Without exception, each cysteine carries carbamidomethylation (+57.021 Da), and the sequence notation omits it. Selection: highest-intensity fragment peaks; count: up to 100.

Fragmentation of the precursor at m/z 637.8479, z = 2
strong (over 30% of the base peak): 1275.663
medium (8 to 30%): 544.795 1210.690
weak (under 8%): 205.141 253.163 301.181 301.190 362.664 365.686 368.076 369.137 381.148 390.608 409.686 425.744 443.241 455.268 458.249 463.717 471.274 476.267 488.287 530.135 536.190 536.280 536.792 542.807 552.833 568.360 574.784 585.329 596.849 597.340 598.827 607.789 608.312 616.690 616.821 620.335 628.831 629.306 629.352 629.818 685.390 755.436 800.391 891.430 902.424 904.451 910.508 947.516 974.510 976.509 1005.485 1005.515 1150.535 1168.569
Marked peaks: 974.510 -> b9, 628.831 -> prec-H2O 2+, 536.280 -> b10 2+, 301.190 -> y3, 910.508 -> b9-CH4SO, 253.163 -> b2-NH3, 1005.515 -> y10, 443.241 -> b8-H2O 2+, 568.360 -> b5, 455.268 -> b4
Proposed peptide: LRGQLSTM(ox)APGK [90%]
Mods: oxidation on M8
Monoisotopic mass: 1273.6813 Da
Explained intensity: 12%
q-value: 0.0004
Protein match: Methyl-accepting chemotaxis protein (CCNA_00543, A0A0H3C4X3)
Location: 127-138
Neutral mass: 1273.681 Da
Order taken from the database: L1-R2, G3-Q4, S6-A9, G11-K12

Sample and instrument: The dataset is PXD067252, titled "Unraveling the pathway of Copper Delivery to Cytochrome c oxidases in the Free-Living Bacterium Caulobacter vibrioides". Sample origin: Caulobacter vibrioides NA1000. Enzyme: trypsin. These spectra were measured on timsTOF Pro.